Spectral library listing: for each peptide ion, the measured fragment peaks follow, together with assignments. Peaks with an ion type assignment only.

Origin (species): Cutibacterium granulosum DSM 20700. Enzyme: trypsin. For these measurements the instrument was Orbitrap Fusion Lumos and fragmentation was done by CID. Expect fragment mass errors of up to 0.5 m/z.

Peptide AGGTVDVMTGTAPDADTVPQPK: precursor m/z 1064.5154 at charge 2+
<peaks>
469.28 = 100% y4
470.28 = 31% y4 M+1
582.31 = 17% b7-H2O
669.35 = 17% y6
713.37 = 24% b8-H2O
784.51 = 19% y7
814.45 = 18% b9-H2O
832.53 = 16% b9
855.53 = 27% y8
972.53 = 30% b11-H2O
973.54 = 19% b11-H2O M+1
1000.69 = 22% y20²⁺
1043.55 = 79% b12-H2O
1044.52 = 41% b12-H2O M+1
1067.64 = 42% y10
1138.66 = 72% y11
1139.66 = 37% y11 M+1
1239.71 = 29% y12
1240.73 = 16% y12 M+1
1296.76 = 53% y13
1297.74 = 42% y13 M+1
1397.80 = 41% y14
1398.81 = 32% y14 M+1
1528.87 = 37% y15
1529.83 = 40% y15 M+1
1641.88 = 27% b18-H2O
1642.91 = 30% b18-H2O M+1
1659.85 = 31% b18
1660.85 = 39% b18 M+1
</peaks>
Conf.: 0.99